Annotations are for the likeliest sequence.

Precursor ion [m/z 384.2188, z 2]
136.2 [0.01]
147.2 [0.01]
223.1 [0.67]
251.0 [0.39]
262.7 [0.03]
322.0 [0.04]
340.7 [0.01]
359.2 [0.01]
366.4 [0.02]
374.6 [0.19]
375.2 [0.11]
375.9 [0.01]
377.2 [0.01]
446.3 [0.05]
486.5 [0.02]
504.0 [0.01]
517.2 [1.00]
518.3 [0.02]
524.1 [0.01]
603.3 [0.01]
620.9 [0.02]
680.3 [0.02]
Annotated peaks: 359.2 [y3], 446.3 [y4], 517.2 [y5], 251.0 [b2], 322.0 [b3], 223.1 [a2], 375.2 [prec-H2O²⁺], 518.3 [y5 M+1]
Matches:
  SYASIVK	99%
Molecular formula: C35H58N8O11
Intensity explained: 86%
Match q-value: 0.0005
Precursor neutral mass: 766.423 Da
Order taken from the database: S1-Y2, I5-K7

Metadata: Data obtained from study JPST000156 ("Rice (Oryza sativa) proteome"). The analysed material came from Oryza sativa. Sample conditions: material: undifferentiated cultured cells; extract: tryptic digest; fraction: SCX fraction 1. Protein cleavage by trypsin. Spectrometer: LTQ Orbitrap. Fragment m/z values are accurate only to about 0.5.